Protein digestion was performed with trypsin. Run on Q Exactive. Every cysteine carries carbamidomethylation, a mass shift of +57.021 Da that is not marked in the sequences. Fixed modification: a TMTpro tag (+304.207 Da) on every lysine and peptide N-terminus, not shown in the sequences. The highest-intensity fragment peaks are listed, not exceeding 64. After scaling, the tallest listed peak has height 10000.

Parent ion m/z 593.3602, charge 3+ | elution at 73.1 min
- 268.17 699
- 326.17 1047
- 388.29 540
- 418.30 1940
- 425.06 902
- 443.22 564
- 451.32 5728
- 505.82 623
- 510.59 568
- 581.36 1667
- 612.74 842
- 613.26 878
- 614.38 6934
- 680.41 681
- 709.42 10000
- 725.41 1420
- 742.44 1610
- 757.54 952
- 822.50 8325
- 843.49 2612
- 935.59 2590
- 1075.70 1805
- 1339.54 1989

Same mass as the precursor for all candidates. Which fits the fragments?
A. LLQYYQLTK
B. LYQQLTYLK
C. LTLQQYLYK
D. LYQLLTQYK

LYQLLTQYK, choice D. Count the b and y ions that match: 3 for A, 4 for B, 3 for C and 9 for D.

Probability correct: 99%
Labelled peaks: b(1) = 418.30, y(1) = 451.32, b(2) = 581.36, y(2) = 614.38, b(3) = 709.42, y(3)-NH3 = 725.41, y(3) = 742.44, b(4) = 822.50, y(4) = 843.49, b(5) = 935.59